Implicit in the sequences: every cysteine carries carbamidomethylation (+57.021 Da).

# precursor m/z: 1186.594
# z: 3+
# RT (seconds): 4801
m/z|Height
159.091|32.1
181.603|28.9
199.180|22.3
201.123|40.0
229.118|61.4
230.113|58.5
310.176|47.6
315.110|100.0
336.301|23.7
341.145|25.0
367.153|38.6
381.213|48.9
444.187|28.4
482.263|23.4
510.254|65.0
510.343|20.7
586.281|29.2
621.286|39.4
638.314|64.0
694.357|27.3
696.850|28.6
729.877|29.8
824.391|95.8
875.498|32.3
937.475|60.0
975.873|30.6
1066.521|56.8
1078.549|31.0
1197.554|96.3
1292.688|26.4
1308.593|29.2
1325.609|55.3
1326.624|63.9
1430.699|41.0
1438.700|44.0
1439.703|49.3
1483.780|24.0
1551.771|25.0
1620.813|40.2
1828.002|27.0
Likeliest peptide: VETQQLCLDTRLYLLDSAIQMELWQEAYK
Confidence: 0.90
Formula: C158H249N39O50S2
Calculated mass: 3556.7582 Da
From protein: Eukaryotic translation initiation factor 3 subunit A (eIF3a, Q9VN25)
Protein positions: 227-255
Taxon: Drosophila melanogaster
Observed mass: 3556.760 Da
Peak identities: 310.176 y2 +YK, 381.213 y3 +A, 510.254 y4 +E, 638.314 y5 +Q, 824.391 y6 +W, 937.475 y7 +L, 1066.521 y8 +E, 1197.554 y9 +M, 1325.609 y10 +Q, 1438.700 y11 +I, 229.118 b2 +VE, 586.281 b5 +TQQ, 1620.813 b13, 621.286 y5-NH3, 1308.593 y10-NH3, 201.123 a2, 230.113 internal-TQ, 444.187 internal-WQE, 159.091 imm. W, 1439.703 y11 M+1

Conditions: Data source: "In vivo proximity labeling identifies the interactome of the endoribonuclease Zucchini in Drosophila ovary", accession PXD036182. Origin (species): Drosophila melanogaster. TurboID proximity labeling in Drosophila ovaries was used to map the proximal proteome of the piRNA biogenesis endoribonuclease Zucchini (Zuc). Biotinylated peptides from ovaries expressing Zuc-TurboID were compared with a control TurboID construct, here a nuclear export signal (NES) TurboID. Conditions of this sample: material: ovary; extract: streptavidin-enriched biotinylated peptides. Proteolysis: trypsin. Instrument and fragmentation method: Orbitrap Eclipse, HCD.